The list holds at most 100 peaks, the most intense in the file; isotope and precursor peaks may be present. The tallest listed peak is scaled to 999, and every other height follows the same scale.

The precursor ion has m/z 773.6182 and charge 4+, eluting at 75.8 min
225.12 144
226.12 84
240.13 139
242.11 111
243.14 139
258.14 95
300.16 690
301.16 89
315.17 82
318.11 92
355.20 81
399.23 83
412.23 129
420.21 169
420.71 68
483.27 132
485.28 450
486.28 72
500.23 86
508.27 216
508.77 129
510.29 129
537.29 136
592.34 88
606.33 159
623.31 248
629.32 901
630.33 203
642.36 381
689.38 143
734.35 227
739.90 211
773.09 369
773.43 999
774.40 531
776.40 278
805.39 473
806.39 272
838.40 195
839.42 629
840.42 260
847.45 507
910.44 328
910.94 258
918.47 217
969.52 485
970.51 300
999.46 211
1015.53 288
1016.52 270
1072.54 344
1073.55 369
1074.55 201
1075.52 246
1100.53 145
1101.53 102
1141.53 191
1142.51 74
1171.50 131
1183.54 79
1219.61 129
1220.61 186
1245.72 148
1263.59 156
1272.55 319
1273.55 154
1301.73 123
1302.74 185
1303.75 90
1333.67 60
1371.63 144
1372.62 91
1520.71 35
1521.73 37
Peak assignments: 242.11 b(3), 258.14 y(2)-17, 300.16 int(DAL), 301.16 int(DAL) M+1, 318.11 int(EMG), 355.20 b(4), 412.23 y(3), 420.21 y(7)(2+), 420.71 y(7)(2+) M+1, 483.27 b(5), 839.42 y(7), 840.42 y(7) M+1, 910.44 y(15)(2+), 910.94 y(15)(2+) M+1, 999.46 b(10), 1075.52 y(19)(2+), 1100.53 y(9), 1101.53 y(9) M+1, 1141.53 b(12), 1263.59 y(10), 1272.55 b(13), 1273.55 b(13) M+1, 1520.71 y(12)
Ranking:
1. GPSIQQAEMGAAMDALEKYNFPQMAHQK (very likely)
Mods: none; Elemental formula: C133H207N37O42S3; Error: +2.4 ppm; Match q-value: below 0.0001; Measured neutral mass: 3090.444 Da
Likely interfering peptide: EAGFKRPVVLFGPIADIAMER (3+), giving 689.38 b(6), 734.35 y(6), 918.47 y(8), 1015.53 y(9), 1072.54 y(10), 1219.61 y(11), 1301.73 b(12)

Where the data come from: The sample material stems from Mus musculus. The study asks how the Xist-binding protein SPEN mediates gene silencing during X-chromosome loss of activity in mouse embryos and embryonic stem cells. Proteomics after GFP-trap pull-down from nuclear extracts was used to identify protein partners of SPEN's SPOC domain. enzyme=trypsin. How were the spectra acquired? On Q Exactive HF-X, using HCD.